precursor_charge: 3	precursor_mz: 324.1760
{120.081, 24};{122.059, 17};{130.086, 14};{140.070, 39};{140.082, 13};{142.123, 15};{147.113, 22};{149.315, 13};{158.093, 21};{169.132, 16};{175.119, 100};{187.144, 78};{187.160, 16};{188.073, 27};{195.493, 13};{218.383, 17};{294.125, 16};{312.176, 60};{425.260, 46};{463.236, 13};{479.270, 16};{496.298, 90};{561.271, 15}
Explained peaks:
- 175.12: y1 +R
- 312.18: y2 +H
- 425.26: y3 +I
- 496.30: y4 +A
- 158.09: y1-NH3
- 479.27: y4-NH3
Interpretation: METIAIHR (0.99)
Modifications: none
Elemental formula: C41H71N13O12S
Theoretical neutral mass: 969.5066 Da
Intensity explained: 48%
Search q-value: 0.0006
Source protein: Large ribosomal subunit protein uL22 (rplV, B4F1I9)
Protein positions: 1-8
Protein's organism: Proteus mirabilis
Precursor neutral mass: 969.506 Da
Order not shown by the fragments: M1-I4

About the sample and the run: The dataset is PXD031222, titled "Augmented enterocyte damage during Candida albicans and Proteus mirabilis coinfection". Organisms in this study: Candida albicans and Proteus mirabilis HI4320. Experimental condition: strain: HI4320; medium: KBM cell culture medium; treatment: none (unconditioned medium); time: 5 h. Protein cleavage by trypsin. The peptides were measured on Q Exactive HF.